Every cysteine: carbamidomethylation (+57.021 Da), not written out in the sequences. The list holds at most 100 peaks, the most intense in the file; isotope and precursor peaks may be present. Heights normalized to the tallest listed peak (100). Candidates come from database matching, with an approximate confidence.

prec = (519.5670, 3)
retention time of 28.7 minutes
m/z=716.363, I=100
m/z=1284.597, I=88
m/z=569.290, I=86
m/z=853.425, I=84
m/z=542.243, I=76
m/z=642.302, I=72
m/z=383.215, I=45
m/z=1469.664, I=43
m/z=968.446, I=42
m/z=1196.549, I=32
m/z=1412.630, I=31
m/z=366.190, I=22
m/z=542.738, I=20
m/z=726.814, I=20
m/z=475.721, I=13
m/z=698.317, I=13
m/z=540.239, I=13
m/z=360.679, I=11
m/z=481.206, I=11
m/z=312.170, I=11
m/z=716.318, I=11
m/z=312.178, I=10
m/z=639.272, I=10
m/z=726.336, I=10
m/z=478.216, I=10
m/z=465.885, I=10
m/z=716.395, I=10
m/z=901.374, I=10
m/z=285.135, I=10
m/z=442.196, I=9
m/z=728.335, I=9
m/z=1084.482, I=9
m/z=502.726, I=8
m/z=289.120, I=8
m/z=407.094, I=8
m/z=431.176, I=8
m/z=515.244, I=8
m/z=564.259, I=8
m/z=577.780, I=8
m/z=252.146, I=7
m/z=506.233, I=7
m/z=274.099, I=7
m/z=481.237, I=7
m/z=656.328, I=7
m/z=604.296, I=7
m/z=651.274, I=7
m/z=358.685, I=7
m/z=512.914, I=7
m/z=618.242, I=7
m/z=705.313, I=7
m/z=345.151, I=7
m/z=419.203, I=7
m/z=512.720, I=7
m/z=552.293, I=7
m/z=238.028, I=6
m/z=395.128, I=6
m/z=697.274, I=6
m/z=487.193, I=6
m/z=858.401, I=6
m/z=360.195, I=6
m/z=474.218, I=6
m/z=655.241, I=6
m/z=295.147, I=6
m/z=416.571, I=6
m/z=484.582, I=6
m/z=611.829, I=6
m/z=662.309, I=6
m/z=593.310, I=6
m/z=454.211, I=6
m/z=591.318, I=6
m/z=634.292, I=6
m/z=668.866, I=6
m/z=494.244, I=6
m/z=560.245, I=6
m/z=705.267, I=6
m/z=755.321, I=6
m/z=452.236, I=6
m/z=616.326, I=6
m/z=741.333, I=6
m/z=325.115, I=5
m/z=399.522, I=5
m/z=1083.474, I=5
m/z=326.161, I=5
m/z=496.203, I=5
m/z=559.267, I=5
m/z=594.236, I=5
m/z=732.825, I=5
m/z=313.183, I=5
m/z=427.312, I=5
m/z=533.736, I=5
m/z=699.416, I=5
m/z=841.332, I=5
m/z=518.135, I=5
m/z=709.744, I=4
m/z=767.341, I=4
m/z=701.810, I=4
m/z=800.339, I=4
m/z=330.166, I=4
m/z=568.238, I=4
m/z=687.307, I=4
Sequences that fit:
* SGESLDDHFWAHR (0.99)
Elemental formula: C68H93N21O22
Explained intensity: 57%
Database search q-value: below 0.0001
From protein: Uncharacterized protein (CCNA_00314, A0A0H3C6I1)
Residues: 98-110
Species: Caulobacter vibrioides
Neutral mass: 1555.679 Da
Residues the ladder does not order: H12-R13
Peaks accounted for: 274.099 = b3, 285.135 = int HF, 295.147 = y2-NH3, 312.178 = y2, 313.183 = y2 M+1, 330.166 = int ESL, 358.685 = y5²⁺, 366.190 = y3-NH3, 383.215 = y3, 431.176 = int SLDD, 474.218 = b5, 475.721 = y7-H2O²⁺, 481.206 = int LDDH, 533.736 = y8-NH3²⁺, 542.243 = y8²⁺, 569.290 = y4, 642.302 = y10²⁺, 698.317 = y11-NH3²⁺, 716.363 = y5, 726.336 = y12-H2O²⁺, 726.814 = y12-NH3²⁺, 841.332 = b8, 853.425 = y6, 968.446 = y7, 1083.474 = y8, 1196.549 = y9, 1412.630 = y11, 1469.664 = y12

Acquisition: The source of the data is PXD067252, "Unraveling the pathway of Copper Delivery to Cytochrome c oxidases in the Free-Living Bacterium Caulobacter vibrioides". The sample derives from Caulobacter vibrioides NA1000. Recorded for this sample: strain: NA1000; material: whole cells. The protease here was trypsin. The instrument in this experiment was timsTOF Pro.